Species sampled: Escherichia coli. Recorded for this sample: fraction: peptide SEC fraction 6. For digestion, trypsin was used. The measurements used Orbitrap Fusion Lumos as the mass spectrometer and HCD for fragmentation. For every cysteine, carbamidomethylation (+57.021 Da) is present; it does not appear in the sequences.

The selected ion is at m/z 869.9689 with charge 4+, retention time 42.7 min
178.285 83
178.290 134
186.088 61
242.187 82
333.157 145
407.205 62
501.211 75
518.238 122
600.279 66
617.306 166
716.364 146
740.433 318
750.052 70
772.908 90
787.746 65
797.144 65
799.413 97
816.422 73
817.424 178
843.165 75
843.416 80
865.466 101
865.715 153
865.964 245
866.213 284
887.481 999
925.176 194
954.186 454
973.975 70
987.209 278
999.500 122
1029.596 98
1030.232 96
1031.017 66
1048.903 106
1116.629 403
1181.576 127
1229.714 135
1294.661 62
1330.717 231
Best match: FGQGQVSLPGGCTIGARPVDLHISGLEQLGATIK, 90%
Modifications: only the fixed ones
Molecular formula: C152H250N44O47S
Calculated monoisotopic mass: 3475.8246 Da
Precursor error: +6.3 ppm
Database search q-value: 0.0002
Protein match: UDP-N-acetylglucosamine 1-carboxyvinyltransferase (murA, Q8X9J9)
Position in protein: 104-137
Taxon: Escherichia coli
Precursor neutral mass: 3475.846 Da
Order taken from the database: F1-Q3, G4-Q5, P9-D20, L21-H22, G25-K34
Interpreted peaks: {"int. GQ": 186.088, "y2-H2O": 242.187, "b3": 333.157, "b5-NH3": 501.211, "b5": 518.238, "b6-NH3": 600.279, "b6": 617.306, "y14 2+": 740.433, "b22 3+": 750.052, "b23 3+": 787.746, "b8-H2O": 799.413, "b8": 817.424, "prec-H2O 4+": 865.466, "prec-NH3 4+": 865.715, "prec-NH3 4+ iso1": 865.964, "prec-NH3 4+ iso2": 866.213, "y26 3+": 887.481, "y27 3+": 925.176, "y28 3+": 954.186, "y29 3+": 987.209, "b20 2+": 999.500, "y10": 1029.596, "y31 3+": 1048.903, "y11": 1116.629, "y12": 1229.714, "y26 2+": 1330.717}